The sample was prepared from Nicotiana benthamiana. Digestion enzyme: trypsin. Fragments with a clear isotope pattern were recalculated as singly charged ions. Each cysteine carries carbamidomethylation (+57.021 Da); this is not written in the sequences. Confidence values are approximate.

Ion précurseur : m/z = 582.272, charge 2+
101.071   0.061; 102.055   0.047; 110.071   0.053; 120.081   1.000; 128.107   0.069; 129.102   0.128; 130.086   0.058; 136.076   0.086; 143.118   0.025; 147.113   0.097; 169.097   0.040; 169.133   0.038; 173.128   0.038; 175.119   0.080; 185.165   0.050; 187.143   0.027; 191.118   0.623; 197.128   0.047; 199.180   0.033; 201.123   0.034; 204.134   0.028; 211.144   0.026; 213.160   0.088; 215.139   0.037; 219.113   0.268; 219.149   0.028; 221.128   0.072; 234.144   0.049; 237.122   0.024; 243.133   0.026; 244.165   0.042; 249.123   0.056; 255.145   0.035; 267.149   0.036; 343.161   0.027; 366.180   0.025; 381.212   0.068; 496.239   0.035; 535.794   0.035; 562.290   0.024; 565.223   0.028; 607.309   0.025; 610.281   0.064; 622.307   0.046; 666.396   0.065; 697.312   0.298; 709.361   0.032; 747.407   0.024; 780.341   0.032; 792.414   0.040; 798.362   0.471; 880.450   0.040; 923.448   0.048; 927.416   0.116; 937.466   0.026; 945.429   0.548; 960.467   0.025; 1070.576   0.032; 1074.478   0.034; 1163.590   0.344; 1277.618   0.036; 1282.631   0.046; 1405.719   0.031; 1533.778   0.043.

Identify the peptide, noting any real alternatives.
AFFTSNDFSK 99%

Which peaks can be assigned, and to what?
{"imm F": 120.08, "a2": 191.12, "y8": 945.43, "y7": 798.36, "y6": 697.31, "b2": 219.11, "y1-H2O": 129.10, "y8-H2O": 927.42, "y1": 147.11, "internal FT-CO": 221.13, "y3": 381.21, "y5": 610.28, "y1-NH3": 130.09, "internal FT": 249.12, "y2": 234.14, "y4": 496.24, "y9-H2O": 1074.48, "b3": 366.18}

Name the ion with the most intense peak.
Peak m/z 120.081 -> imm F: the immonium ion of phenylalanine.

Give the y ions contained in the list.
y1, y2, y3, y4, y5, y6, y7 and y8.